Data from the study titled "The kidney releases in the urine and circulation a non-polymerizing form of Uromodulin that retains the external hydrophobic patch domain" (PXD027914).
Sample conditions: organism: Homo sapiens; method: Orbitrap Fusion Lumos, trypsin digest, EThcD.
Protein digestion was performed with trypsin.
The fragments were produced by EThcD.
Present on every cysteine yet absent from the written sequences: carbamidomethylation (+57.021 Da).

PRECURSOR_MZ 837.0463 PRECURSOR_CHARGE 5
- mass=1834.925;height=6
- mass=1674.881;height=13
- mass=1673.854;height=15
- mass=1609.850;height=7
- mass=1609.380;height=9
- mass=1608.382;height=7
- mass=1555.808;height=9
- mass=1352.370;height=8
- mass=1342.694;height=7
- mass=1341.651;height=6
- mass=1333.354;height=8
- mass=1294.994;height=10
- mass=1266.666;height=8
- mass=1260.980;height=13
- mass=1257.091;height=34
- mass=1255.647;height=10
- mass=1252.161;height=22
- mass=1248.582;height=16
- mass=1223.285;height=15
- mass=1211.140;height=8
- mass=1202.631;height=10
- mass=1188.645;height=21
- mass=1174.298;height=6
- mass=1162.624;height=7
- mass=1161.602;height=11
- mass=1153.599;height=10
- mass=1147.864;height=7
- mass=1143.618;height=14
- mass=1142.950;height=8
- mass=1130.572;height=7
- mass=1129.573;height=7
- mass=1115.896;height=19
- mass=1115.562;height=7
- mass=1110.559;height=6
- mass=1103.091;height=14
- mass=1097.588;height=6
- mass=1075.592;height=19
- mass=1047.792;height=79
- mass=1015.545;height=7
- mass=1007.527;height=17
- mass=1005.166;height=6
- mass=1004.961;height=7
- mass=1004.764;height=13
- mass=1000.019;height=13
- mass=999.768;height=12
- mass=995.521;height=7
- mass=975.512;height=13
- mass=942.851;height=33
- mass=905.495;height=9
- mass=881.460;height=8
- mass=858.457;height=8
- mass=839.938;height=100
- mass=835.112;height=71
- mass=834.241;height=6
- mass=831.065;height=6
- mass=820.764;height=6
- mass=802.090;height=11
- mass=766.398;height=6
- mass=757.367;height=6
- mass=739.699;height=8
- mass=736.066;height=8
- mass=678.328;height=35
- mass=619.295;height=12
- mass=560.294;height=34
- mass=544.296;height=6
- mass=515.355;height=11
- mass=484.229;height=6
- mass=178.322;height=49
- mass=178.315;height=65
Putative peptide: IGITLHPYYSYVANIVGDKAEVVPLIPAGFNPHAYEPR
Estimated probability: 90%
Other candidates: nothing close
PTMs: none; Monoisotopic mass: 4180.1786 Da; Precursor mass error: +3.9 ppm; Share of listed intensity explained: 47%; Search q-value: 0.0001; Observed mass: 4180.195 Da; Order not fixed by the main ion series: I1-L5, H6-Y9, Y11-N14, V16-D18, K19-A20, P24-I26, P27-F30, N31-P32, A34-Y35, E36-R38
Fragment assignments: z8++ = 484.23 | c5 = 515.36 | y15+++ = 560.29 | z5 = 619.30 | y12++ = 678.33 | z6+H = 757.37 | b22+++ = 802.09 | z23+++ = 820.76 | b23+++ = 835.11 | y15++ = 839.94 | z24+++ = 858.46 | z16++ = 881.46 | b26+++ = 942.85 | z18++ = 995.52 | z28+++ = 1007.53 | c9 = 1075.59 | y20++ = 1103.09 | c32+++ = 1142.95 | c21++ = 1161.60 | c10 = 1162.62 | c33+++ = 1188.65 | b22++ = 1202.63 | c22++ = 1211.14 | z33+++ = 1223.29 | b23++ = 1252.16 | c35+++ = 1266.67 | c30++ = 1608.38